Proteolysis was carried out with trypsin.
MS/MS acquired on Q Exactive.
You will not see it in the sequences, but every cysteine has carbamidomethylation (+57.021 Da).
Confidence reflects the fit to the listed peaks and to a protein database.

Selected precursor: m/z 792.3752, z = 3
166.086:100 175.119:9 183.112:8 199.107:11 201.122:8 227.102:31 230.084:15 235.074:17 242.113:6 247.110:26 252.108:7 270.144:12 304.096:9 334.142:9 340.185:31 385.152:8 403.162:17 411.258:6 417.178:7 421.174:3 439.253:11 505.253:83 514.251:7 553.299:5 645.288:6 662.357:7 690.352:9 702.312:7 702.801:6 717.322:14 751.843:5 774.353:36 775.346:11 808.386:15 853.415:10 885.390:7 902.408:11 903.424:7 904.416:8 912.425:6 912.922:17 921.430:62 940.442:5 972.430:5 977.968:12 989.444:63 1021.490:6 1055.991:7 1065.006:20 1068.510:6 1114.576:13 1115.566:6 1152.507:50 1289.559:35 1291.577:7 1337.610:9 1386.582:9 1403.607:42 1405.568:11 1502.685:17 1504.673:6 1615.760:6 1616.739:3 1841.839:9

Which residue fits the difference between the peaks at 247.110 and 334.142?
Gap 87.032: serine (S), residue mass 87.032.

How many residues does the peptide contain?
Residue count: 21.

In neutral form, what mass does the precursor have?
Take the m/z, subtract 1.00728, multiply what remains by 3, and you get 2374.104 Da.

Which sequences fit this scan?
VM(ox)SSLPELVNHYSQGPDGLCR (secure, 99%)

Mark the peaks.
{"y4": 505.253, "y9": 989.444, "y16^2": 921.430, "y10": 1152.507, "y12": 1403.607, "y7": 774.353, "y11": 1289.559, "int. LPE": 340.185, "int. PE": 227.102, "b2": 247.110, "y19^2": 1065.006, "int. M(ox)S": 235.074, "y16-NH3^2": 912.922, "b4-H2O": 403.162, "y13": 1502.685, "y14^2": 808.386, "y17^2": 977.968, "b3-CH4SO": 270.144, "int. PE-CO": 199.107, "y8": 902.408, "int. PELV": 439.253, "y1": 175.119, "y16": 1841.839, "b3": 334.142, "y12-NH3": 1386.582, "int. PELVNH": 690.352, "b2-CH4SO": 183.112, "int. SL": 201.122, "y19-H2O^2": 1055.991, "y8-NH3": 885.390, "int. NH": 252.108, "y12^2": 702.312, "y11^2": 645.288, "y18^2": 1021.490, "y14": 1615.760, "y16-H2O^2": 912.425, "y13^2": 751.843, "int. PELVN": 553.299, "b4": 421.174}

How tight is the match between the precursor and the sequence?
The deviation from the calculated m/z of 792.3755 is -0.3 ppm.

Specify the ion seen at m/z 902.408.
For m/z 902.408, the assignment is y8: the last 8 residues (QGPDGLCR), charge 1+.